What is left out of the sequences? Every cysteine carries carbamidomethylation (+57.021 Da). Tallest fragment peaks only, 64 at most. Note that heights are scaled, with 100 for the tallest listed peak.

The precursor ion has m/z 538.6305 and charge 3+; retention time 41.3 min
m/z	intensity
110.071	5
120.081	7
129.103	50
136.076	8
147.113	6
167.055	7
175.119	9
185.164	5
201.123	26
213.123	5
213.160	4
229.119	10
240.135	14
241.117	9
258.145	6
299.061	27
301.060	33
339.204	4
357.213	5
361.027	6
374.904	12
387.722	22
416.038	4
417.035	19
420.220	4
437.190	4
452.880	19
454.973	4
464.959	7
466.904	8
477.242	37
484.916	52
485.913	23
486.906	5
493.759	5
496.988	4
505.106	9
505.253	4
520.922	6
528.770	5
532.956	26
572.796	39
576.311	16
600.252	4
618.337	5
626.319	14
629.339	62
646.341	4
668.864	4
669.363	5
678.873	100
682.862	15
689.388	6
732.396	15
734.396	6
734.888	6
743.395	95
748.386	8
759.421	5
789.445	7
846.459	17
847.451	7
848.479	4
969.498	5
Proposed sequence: KEVLASPDRLWGSR
Match probability: 99%
Calculated monoisotopic mass: 1612.8685 Da
Precursor mass error: +0.7 ppm
Protein match: 182 kDa tankyrase-1-binding protein (TNKS1BP1, Q9C0C2)
Species: Homo sapiens
Precursor neutral mass: 1612.870 Da
Order not fixed by the main ion series: A5-S6, P7-D8, W11-S13
Fragment annotation: 175.119 (y1 +R), 505.253 (y4 +WGS), 618.337 (y5 +L), 387.722 (y6^2 +R), 493.759 (y8^2 +PD), 572.796 (y10^2 +AS), 629.339 (y11^2 +L), 678.873 (y12^2 +V), 743.395 (y13^2 +E), 258.145 (b2 +KE), 357.213 (b3 +V), 969.498 (y8-NH3), 528.770 (y9-NH3^2), 734.396 (y13-H2O^2), 734.888 (y13-NH3^2), 240.135 (b2-H2O), 241.117 (b2-NH3), 339.204 (b3-H2O), 532.956 (parent-NH3^3), 185.164 (internal-VL-CO), 201.123 (internal-EV-CO), 213.160 (internal-VL), 229.119 (internal-EV)

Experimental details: Source organism: Homo sapiens. Proteolytic enzyme: trypsin. Method used for fragmentation: HCD.